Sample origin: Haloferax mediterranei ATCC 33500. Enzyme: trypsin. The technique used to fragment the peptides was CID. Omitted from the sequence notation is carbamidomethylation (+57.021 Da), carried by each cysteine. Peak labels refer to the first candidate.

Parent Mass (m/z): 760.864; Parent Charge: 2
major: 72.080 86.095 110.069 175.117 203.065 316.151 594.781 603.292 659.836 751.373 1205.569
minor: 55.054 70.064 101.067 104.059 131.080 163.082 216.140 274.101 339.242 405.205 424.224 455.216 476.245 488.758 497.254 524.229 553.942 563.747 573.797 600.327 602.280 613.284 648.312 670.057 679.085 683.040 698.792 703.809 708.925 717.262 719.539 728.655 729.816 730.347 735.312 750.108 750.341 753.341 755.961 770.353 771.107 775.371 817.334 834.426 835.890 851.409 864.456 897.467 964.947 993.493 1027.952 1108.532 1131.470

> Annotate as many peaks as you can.
175.117  y1
405.205  y3
476.245  y4
751.373  y6
864.456  y7
993.493  y8
497.254  y8++
1108.532  y9
1205.569  y10
603.292  y10++
659.836  y11++
203.065  b2
316.151  b3
770.353  b7
424.224  y7-NH3++
594.781  y10-NH3++
602.280  internal PDELF
70.064  Imm-P
86.095  Imm-L/I

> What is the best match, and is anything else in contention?
SDLPDELFQATER
Confidence in the match: firm

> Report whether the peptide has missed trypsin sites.
None were missed.

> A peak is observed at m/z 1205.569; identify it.
m/z 1205.569 represents y10, namely the last 10 residues (PDELFQATER), charge 1+.

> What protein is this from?
Uncharacterized protein (HFX_2086, I3R6B7), residues 702 to 714.